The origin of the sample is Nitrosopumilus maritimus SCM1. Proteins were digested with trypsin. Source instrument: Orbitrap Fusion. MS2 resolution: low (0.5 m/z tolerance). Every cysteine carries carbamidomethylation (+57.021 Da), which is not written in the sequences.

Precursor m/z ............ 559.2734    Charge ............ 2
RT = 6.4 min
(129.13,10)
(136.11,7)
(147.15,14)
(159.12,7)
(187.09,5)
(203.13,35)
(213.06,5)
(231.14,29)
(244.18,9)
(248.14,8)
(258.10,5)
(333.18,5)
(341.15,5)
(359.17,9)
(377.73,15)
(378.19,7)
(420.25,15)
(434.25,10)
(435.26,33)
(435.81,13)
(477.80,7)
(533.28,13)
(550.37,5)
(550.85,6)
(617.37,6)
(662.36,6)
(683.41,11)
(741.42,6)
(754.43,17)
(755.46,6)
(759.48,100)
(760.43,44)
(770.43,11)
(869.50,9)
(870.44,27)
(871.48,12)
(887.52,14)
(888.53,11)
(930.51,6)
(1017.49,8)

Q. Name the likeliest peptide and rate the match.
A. {"TEQPELSGEK": 0.99}

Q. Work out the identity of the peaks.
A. 147.15 [y1]; 333.18 [y3]; 420.25 [y4]; 533.28 [y5]; 662.36 [y6]; 759.48 [y7]; 887.52 [y8]; 231.14 [b2]; 359.17 [b3]; 129.13 [y1-H2O]; 741.42 [y7-H2O]; 869.50 [y8-H2O]; 870.44 [y8-NH3]; 435.26 [y8-H2O^2+]; 213.06 [b2-H2O]; 341.15 [b3-H2O]; 203.13 [a2]; 550.37 [precursor-H2O^2+]; 760.43 [y7 isotope]; 871.48 [y8-NH3 isotope]; 888.53 [y8 isotope]

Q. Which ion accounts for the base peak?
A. m/z 759.48 is y7: the last 7 residues (PELSGEK), charge 1+.

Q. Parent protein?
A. Metallophosphoesterase (Nmar_1212, A9A5V3), residues 363 to 372.

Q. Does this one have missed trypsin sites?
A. Missed sites: 0.